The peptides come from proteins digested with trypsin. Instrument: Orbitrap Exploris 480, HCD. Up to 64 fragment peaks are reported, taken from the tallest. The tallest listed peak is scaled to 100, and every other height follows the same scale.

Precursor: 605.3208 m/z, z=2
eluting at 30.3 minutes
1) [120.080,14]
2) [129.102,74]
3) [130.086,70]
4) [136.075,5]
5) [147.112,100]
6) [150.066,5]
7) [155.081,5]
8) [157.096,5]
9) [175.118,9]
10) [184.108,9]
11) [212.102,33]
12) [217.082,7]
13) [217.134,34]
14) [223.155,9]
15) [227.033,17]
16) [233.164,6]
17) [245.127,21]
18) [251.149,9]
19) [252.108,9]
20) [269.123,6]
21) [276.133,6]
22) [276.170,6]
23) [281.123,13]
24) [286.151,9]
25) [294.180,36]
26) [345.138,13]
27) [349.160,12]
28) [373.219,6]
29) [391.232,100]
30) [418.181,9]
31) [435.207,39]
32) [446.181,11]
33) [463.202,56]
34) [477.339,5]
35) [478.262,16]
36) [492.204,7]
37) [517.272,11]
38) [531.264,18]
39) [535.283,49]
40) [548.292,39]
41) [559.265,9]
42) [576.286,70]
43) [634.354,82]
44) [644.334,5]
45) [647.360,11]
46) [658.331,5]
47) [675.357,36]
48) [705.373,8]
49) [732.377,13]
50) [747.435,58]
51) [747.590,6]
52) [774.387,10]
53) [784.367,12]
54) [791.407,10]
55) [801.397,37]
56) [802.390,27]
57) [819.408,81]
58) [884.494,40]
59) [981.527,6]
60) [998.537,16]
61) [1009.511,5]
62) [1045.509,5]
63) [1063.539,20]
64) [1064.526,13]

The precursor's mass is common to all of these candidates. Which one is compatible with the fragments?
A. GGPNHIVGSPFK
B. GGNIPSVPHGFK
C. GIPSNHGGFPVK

(A)

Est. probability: 99%
Ion assignments:
mz,ion
147.11,y1
294.18,y2
391.23,y3
478.26,y4
535.28,y5
634.35,y6
747.44,y7
884.49,y8
998.54,y9
548.29,y10 2+
212.10,b3
463.20,b5
576.29,b6
675.36,b7
732.38,b8
819.41,b9
129.10,y1-H2O
130.09,y1-NH3
276.17,y2-H2O
373.22,y3-H2O
517.27,y5-H2O
446.18,b5-NH3
559.27,b6-NH3
658.33,b7-NH3
801.40,b9-H2O
1045.51,b11-H2O
184.11,a3
435.21,a5
647.36,a7
791.41,a9
155.08,int. GP
157.10,int. VG
217.13,int. PF-CO
223.16,int. HI-CO
245.13,int. PF
251.15,int. HI
252.11,int. NH
269.12,int. GPN
349.16,int. PNH
120.08,immonium F